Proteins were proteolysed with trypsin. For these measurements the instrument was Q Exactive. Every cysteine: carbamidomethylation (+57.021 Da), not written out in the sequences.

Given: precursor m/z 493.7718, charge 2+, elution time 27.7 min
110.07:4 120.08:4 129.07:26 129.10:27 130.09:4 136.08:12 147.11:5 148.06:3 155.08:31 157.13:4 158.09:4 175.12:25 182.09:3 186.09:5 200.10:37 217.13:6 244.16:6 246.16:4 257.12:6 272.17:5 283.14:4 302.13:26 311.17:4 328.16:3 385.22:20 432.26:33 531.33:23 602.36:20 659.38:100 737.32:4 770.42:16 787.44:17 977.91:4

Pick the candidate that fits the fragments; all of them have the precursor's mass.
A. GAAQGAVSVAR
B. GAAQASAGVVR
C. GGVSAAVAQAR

Option A: GAAQGAVSVAR. In terms of matched b and y ions, the counts are 10 for A, 6 for B and 2 for C.

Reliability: very strong, 99%
Assignments: 129.07 is b2, 158.09 is y1-NH3, 175.12 is y1, 182.09 is b3-H2O, 186.09 is int(QG), 200.10 is b3, 246.16 is y2, 257.12 is int(AQG), 328.16 is b4, 385.22 is y8-H2O++, 432.26 is y4, 531.33 is y5, 602.36 is y6, 659.38 is y7, 770.42 is y8-NH3, 787.44 is y8